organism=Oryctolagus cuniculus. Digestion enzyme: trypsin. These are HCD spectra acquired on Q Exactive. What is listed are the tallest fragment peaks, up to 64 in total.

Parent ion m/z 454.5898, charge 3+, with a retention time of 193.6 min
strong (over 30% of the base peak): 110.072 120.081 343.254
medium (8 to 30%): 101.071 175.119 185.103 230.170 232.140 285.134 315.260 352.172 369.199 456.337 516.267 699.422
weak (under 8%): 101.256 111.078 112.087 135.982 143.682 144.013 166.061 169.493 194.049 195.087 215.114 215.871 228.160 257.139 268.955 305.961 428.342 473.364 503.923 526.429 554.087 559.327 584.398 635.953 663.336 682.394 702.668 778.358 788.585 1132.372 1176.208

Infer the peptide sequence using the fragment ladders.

Given a precursor m/z of 454.5898 and a charge of 3+, the neutral mass equals 1360.748 Da.

Stepping through the y ions from the C-terminus, beginning from water plus a proton (19.018):
y1 175.119: +156.101 = R
y2 232.140: +57.021 = G
y3 369.199: +137.059 = H
y4 516.267: +147.068 = F
y5 663.336: +147.069 = F
y6 778.358: +115.022 = D
From the final y ion to the whole peptide (MH+): 583.40 = an unread stretch

The b ions, taken from the N-terminus, build up from a proton (1.007):
b1 343.254: +342.247 = L/I with the terminal +229.16
b2 456.337: +113.083 = L/I
b3 584.398: +128.061 = Q
b4 699.422: +115.024 = D

Matched to (tmt)-LLQDFFHGR, 1360.745 Da calc. Note that the steps do not separate L from I.

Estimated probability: 99%
Assigned peaks:
m/z 101.071: immonium Q
m/z 110.072: immonium H
m/z 112.087: immonium R-NH3
m/z 120.081: immonium F
m/z 175.119: y1
m/z 185.103: y3(2+)
m/z 195.087: int(HG)
m/z 215.114: y2-NH3
m/z 230.170: intact tag
m/z 232.140: y2
m/z 257.139: int(FH-CO)
m/z 285.134: int(FH)
m/z 315.260: a1
m/z 343.254: b1
m/z 352.172: y3-NH3
m/z 369.199: y3
m/z 428.342: a2
m/z 456.337: b2
m/z 516.267: y4
m/z 584.398: b3
m/z 663.336: y5
m/z 682.394: b4-NH3
m/z 699.422: b4
m/z 778.358: y6